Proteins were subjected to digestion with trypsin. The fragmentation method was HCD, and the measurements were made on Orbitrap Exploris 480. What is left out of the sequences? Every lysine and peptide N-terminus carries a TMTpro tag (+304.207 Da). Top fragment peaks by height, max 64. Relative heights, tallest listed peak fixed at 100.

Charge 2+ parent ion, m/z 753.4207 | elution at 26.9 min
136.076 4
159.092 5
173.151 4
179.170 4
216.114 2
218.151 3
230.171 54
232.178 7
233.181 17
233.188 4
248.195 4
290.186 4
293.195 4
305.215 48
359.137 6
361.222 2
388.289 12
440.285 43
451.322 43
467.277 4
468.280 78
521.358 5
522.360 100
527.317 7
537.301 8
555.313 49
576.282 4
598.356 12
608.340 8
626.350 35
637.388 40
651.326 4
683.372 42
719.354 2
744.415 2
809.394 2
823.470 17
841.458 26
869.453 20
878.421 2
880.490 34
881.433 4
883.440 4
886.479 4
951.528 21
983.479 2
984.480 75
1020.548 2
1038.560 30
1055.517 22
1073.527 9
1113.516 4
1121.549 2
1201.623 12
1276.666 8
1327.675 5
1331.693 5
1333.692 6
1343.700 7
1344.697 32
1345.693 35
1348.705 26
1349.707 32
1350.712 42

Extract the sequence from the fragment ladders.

Given a precursor m/z of 753.4207 and a charge of 2+, the neutral mass equals 1504.827 Da.

Starting from water plus a proton (19.018), the y series reads from the C-terminus:
y1 451.322: +432.304 = K(+304.21)
y2 522.360: +71.038 = A
y3 637.388: +115.028 = D
y4 823.470: +186.082 = W
y5 880.490: +57.020 = G
y6 951.528: +71.038 = A
y7 1038.560: +87.032 = S
Mass difference, last y ion to MH+: 467.27 = Y with the terminal +304.21

b series from the N-terminal end, starting value H+ (1.007):
b1 468.280: +467.273 = Y with the terminal +304.21
b2 555.313: +87.033 = S
b3 626.350: +71.037 = A
b4 683.372: +57.022 = G
b5 869.453: +186.081 = W
b6 984.480: +115.027 = D
b7 1055.517: +71.037 = A
Step from the last b ion to MH+ less water: 432.31 = K(+304.21)

Matched peptide: YSAGWDAK. Calculated mass: 1504.817 Da.

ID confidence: confident
Annotation: 451.322 y(1)+ | 522.360 y(2)+ | 637.388 y(3)+ | 823.470 y(4)+ | 880.490 y(5)+ | 951.528 y(6)+ | 1038.560 y(7)+ | 468.280 b(1)+ | 555.313 b(2)+ | 626.350 b(3)+ | 683.372 b(4)+ | 869.453 b(5)+ | 984.480 b(6)+ | 1055.517 b(7)+ | 1020.548 y(7)-H2O+ | 537.301 b(2)-H2O+ | 608.340 b(3)-H2O+ | 440.285 a(1)+ | 527.317 a(2)+ | 598.356 a(3)+ | 841.458 a(5)+ | 744.415 p-H2O++ | 359.137 int GWD | 136.076 immonium Y | 159.092 immonium W | 305.215 whole tag